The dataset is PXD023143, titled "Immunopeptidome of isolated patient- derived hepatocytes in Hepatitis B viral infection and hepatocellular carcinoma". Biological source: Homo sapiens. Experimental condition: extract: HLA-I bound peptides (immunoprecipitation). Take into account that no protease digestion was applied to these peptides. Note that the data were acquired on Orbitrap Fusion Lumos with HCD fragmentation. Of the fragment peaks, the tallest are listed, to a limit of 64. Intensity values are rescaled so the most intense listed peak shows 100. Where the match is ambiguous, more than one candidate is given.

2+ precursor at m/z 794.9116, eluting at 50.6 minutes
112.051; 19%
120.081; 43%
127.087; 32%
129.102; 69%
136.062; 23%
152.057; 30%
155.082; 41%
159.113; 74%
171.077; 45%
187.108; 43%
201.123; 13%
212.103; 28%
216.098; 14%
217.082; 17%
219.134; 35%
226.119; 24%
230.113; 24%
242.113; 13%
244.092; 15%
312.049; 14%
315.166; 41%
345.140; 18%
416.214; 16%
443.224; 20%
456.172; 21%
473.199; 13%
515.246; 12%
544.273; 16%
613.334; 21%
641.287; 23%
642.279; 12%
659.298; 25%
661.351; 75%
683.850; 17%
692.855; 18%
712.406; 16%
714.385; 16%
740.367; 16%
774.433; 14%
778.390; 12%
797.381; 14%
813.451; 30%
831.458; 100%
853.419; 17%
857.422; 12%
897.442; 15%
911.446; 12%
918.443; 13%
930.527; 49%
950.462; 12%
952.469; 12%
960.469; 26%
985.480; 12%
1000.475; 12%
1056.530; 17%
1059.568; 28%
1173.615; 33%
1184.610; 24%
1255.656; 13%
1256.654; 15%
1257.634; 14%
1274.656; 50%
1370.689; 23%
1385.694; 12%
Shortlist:
#1 SVQTNEVGLKQADTV	confident, 99%
Mods: none
Precursor mass error: -1.1 ppm
Intensity explained: 59%
Measured neutral mass: 1587.809 Da
Stretches of unproven order: S1-V2, K10-A12, T14-V15
Ions assigned: 219.134: y2, 661.351: y6, 774.433: y7, 831.458: y8, 930.527: y9, 1059.568: y10, 1173.615: y11, 1274.656: y12, 187.108: b2, 315.166: b3, 416.214: b4, 659.298: b6, 1255.656: b12, 1370.689: b13, 201.123: y2-H2O, 515.246: y5-H2O, 813.451: y8-H2O, 1256.654: y12-H2O, 1257.634: y12-NH3, 1385.694: y13-NH3, 692.855: y13-H2O^2, 641.287: b6-H2O, 642.279: b6-NH3, 797.381: b8-H2O, 911.446: b9-NH3, 159.113: a2, 212.103: internal QT-H2O, 216.098: internal TN, 217.082: internal DT, 230.113: internal QT, 244.092: internal NE, 345.140: internal TNE, 443.224: internal VQTN, 473.199: internal QTNE